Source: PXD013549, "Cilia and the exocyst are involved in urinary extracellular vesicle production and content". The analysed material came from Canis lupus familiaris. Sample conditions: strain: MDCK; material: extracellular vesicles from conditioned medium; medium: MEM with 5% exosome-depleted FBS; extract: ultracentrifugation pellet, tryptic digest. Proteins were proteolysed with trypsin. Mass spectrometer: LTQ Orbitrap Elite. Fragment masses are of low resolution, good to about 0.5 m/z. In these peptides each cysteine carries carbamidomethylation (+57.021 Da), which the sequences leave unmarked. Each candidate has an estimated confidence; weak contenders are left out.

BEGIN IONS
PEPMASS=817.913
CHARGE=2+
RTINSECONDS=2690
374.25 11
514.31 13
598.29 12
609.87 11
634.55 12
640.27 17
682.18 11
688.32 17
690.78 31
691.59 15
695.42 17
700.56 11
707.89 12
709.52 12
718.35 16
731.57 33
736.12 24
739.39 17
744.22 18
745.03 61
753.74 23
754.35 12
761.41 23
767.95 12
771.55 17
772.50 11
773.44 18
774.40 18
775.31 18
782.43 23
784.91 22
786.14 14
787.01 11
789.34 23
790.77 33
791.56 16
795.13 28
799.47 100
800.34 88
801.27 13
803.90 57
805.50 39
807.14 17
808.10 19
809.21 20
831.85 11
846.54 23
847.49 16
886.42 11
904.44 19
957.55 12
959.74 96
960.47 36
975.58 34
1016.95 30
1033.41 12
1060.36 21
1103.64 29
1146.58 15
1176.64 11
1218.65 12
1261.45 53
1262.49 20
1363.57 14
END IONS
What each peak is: 374.25: y3 +KVK, 731.57: y6 +ELD, 846.54: y7 +D, 975.58: y8 +E, 1103.64: y9 +K, 1218.65: y10 +D, 609.87: y10++, 789.34: b7, 904.44: b8 +D, 1033.41: b9 +E, 1146.58: b10 +L, 1261.45: b11 +D, 745.03: b13++ +KV, 957.55: y8-H2O, 514.31: b5-H2O, 771.55: b7-H2O, 886.42: b8-H2O, 761.41: y13++ or a7, 809.21: parent-H2O++, 772.50: b7-H2O iso1, 1262.49: b11 iso1
Best hit: LSESDKEDELDKVK [near certain]
Modified residues: none | Molecular formula: C68H115N17O29 | Calculated mass: 1633.8047 Da | Matched intensity: 30% | Cleavages seen: 9 of 13 | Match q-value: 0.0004 | Neutral mass: 1633.811 Da | Residues whose order the peaks leave open: L1-S4, K12-V13